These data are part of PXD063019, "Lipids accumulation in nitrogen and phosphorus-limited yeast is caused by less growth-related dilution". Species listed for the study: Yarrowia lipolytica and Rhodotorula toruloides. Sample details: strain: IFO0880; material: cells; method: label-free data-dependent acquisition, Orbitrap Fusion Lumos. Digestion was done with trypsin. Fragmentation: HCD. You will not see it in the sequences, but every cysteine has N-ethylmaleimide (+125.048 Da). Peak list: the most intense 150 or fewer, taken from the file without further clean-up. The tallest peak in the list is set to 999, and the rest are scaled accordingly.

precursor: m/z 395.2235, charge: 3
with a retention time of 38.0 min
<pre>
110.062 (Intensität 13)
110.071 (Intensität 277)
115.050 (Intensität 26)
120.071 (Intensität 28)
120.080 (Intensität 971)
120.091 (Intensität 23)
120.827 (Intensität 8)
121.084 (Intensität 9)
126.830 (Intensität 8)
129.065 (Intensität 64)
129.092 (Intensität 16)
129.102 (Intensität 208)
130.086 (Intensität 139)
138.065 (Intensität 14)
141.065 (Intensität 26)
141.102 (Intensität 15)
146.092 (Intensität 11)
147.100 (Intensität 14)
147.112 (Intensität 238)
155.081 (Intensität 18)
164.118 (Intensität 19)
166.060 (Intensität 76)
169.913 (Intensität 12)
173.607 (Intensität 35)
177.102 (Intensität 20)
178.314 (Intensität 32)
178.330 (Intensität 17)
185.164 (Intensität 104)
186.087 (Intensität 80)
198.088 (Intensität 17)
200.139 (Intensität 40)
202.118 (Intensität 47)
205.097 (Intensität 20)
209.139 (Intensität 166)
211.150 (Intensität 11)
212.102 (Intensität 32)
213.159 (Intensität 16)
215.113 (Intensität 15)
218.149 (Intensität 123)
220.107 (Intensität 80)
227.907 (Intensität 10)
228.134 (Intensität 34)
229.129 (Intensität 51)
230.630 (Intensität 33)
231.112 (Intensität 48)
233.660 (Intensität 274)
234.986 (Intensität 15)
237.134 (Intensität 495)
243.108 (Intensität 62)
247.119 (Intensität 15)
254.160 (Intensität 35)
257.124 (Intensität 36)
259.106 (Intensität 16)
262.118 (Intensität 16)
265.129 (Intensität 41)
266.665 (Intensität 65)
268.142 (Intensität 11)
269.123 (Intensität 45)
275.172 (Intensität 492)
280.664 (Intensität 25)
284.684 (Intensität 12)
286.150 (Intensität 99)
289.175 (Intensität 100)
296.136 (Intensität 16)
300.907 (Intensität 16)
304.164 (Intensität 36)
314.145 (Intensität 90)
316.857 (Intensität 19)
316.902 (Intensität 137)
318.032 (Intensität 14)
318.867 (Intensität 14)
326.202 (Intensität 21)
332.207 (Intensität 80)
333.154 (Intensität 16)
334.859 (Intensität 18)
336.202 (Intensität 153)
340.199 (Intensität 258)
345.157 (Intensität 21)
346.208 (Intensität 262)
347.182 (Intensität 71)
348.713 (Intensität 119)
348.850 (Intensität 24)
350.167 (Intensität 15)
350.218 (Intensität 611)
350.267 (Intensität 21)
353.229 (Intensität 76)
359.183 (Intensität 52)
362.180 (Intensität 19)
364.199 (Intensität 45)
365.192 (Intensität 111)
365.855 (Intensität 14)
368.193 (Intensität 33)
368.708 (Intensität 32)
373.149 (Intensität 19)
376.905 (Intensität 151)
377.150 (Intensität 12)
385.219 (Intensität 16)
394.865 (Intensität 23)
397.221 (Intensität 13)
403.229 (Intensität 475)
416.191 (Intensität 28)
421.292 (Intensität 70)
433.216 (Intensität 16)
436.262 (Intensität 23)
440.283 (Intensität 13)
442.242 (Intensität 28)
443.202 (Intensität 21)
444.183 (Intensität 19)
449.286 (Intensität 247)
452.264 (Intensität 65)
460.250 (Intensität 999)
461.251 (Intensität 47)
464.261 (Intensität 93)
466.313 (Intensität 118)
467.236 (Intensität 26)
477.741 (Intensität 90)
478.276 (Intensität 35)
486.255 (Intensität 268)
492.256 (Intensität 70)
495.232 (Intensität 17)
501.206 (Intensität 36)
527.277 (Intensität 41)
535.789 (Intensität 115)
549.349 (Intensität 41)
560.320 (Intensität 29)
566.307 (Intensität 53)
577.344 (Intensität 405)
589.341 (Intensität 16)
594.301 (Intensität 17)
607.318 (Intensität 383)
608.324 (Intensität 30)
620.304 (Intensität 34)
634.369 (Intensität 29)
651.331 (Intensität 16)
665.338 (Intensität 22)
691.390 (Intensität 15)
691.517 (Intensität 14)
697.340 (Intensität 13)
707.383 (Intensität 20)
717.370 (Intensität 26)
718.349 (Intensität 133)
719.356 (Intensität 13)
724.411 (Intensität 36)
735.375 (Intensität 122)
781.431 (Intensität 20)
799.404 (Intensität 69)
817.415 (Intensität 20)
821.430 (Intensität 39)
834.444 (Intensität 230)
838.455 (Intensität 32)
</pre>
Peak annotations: y_1 at 147.112, y_2 at 218.149, y_3 at 275.172, y_4 at 346.208, y_4^2 at 173.607, y_5 at 403.229, y_5^2 at 202.118, y_6 at 460.250, y_6^2 at 230.630, y_7 at 607.318, y_7^2 at 304.164, y_8 at 735.375, y_8^2 at 368.193, y_9 at 834.444, y_10^2 at 486.255, y_11^2 at 535.789, b_2 at 213.159, b_3 at 350.218, b_4 at 449.286, b_5 at 577.344, b_5^2 at 289.175, b_6 at 724.411, b_7 at 781.431, b_8 at 838.455, y_1-18 at 129.102, y_1-17 at 130.086, y_2-18 at 200.139, y_8-17 at 718.349, y_9-17 at 817.415, y_10-17^2 at 477.741, y_11-17^2 at 527.277, b_3-18 at 332.207, b_5-17 at 560.320, b_5-17^2 at 280.664, b_6-17 at 707.383, b_8-17 at 821.430, a_2 at 185.164, a_4 at 421.292, a_5 at 549.349, internal GG at 115.050, internal GA at 129.065, internal FG-28 at 177.102, internal GGA at 186.087, internal FG at 205.097, internal VH-28 at 209.139, internal VQ at 228.134, internal VH at 237.134, internal GGAG at 243.108, internal GAGA at 257.124, internal FGG at 262.118, internal QFG at 333.154, internal VHV at 336.202, internal HVQ at 365.192, internal VHVQ at 464.261, Imm-H at 110.071, Imm-F at 120.080, Imm-F iso1 at 121.084, y_6 iso1 at 461.251, y_7 iso1 at 608.324, y_8-17 iso1 at 719.356
Suggested sequence: LVHVQFGGAGAK (0.99)
Modified residues: none
Chemical formula: C54H86N16O14
Mass error: -1.9 ppm
Share of listed intensity explained: 73%
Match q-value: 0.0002
Neutral mass: 1182.649 Da
Order taken from the database: none